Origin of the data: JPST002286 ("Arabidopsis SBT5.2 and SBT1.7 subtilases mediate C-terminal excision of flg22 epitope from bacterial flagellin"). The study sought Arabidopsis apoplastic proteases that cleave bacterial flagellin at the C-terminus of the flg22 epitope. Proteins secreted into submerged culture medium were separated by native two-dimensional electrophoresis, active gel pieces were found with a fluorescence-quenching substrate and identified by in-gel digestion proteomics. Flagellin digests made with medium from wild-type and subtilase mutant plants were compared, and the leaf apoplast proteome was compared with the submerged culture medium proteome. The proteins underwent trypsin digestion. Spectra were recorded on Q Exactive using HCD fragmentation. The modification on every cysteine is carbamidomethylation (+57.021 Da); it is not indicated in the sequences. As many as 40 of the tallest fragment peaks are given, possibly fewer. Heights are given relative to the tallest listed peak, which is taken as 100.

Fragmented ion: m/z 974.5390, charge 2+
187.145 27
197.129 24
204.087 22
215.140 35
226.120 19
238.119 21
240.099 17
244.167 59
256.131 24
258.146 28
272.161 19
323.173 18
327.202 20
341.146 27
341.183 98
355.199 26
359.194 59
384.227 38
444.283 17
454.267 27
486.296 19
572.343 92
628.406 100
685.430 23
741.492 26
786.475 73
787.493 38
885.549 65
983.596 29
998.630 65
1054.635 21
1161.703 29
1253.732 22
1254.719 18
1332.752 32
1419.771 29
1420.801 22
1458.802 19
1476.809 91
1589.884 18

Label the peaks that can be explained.
187.145 (int. IT-CO), 197.129 (int. IT-H2O), 215.140 (int. IT), 238.119 (int. GTP-H2O), 244.167 (y(2)), 256.131 (int. GTP), 258.146 (b(3)), 272.161 (int. GIT), 327.202 (y(3)-H2O), 341.183 (b(4)-H2O), 359.194 (b(4)), 384.227 (y(4)-H2O), 454.267 (b(5)-H2O), 572.343 (y(6)), 685.430 (y(7)), 786.475 (y(8)), 885.549 (y(9)), 998.630 (y(10)), 1161.703 (y(11)), 1332.752 (y(13)), 1419.771 (y(14)), 1458.802 (y(15)-H2O), 1476.809 (y(15)), 1589.884 (y(16))

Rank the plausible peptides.
SGITLGSGNYIVTIGIGTPK (0.99)

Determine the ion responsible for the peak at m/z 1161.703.
The peak at m/z 1161.703 is y(11): the last 11 residues (YIVTIGIGTPK), charge 1+.

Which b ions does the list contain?
b3 and b4.

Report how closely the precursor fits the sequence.
Theoretical m/z 974.5411; mass error -2.2 ppm.